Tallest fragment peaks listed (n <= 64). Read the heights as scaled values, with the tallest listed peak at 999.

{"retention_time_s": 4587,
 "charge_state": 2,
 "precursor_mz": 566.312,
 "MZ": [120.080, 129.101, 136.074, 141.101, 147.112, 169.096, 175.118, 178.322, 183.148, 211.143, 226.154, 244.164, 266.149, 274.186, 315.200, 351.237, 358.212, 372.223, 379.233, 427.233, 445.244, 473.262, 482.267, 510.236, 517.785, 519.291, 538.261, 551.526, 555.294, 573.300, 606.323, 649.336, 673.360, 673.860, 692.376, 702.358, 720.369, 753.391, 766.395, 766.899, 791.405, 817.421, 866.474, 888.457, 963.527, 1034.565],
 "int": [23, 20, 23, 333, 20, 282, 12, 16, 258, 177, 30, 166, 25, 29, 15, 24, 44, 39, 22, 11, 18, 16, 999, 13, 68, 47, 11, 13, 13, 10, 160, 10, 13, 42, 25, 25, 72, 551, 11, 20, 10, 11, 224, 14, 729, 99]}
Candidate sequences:
1) PAPLFSFGAPK - confident
Modified residues: none
Elemental formula: C56H82N12O13
Share of listed intensity explained: 92%
Cleavages seen: 10 of 10
Termini: one end was not made by the enzyme
Residues whose order the peaks leave open: none
Fragment ions:
y1 +K 147.112
y2 +P 244.164
y3 +A 315.200
y4 +G 372.223
y5 +F 519.291
y6 +S 606.323
y7 +F 753.391
y8 +L 866.474
y9 +P 963.527
y9²⁺ 482.267
y10 +A 1034.565
y10²⁺ 517.785
b2 +PA 169.096
b3 +P 266.149
b4 +L 379.233
b8 817.421
b9 +A 888.457
y1-H2O 129.101
y2-H2O 226.154
y9-H2O²⁺ 473.262
a2 141.101
a4 351.237
internal-PL-CO 183.148
internal-PL 211.143
internal-PLF 358.212
internal-PLFS 445.244
internal-PLFSFG 649.336
imm(F) 120.080

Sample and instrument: Organisms in this study: Yarrowia lipolytica and Rhodotorula toruloides. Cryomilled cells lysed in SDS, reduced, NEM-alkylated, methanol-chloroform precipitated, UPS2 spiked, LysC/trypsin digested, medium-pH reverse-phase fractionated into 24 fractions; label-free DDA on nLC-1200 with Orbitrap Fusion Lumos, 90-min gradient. Experimental condition: strain: IFO0880; material: cells; method: label-free data-dependent acquisition, Orbitrap Fusion Lumos. Protease for the digest: trypsin. These are HCD spectra.